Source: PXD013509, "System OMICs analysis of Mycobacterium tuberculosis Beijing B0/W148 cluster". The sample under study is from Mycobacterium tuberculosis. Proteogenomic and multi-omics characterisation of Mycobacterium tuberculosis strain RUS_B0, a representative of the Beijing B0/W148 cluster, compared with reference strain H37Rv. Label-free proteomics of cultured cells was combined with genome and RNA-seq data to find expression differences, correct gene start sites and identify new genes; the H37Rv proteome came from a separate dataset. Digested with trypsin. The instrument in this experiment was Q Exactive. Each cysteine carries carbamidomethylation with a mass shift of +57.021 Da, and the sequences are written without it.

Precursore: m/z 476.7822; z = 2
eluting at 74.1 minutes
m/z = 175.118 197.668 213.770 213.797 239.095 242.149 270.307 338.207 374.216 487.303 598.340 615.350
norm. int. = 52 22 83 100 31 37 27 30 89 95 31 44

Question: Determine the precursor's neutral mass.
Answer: Taking the proton mass 1.00728 off the m/z and then multiplying by 2 gives 951.550 Da.

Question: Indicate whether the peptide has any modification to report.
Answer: Yes, it is modified: cyclisation to pyroglutamate on the N-terminus.

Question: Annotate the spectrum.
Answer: 175.118 [y1+] | 374.216 [y3+] | 487.303 [y4+] | 615.350 [y5+] | 338.207 [b3+] | 598.340 [y5-NH3+] | 242.149 [int LQ]

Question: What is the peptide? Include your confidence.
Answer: (pyro)-QLLQLAQR
Certainty: near certain, 99%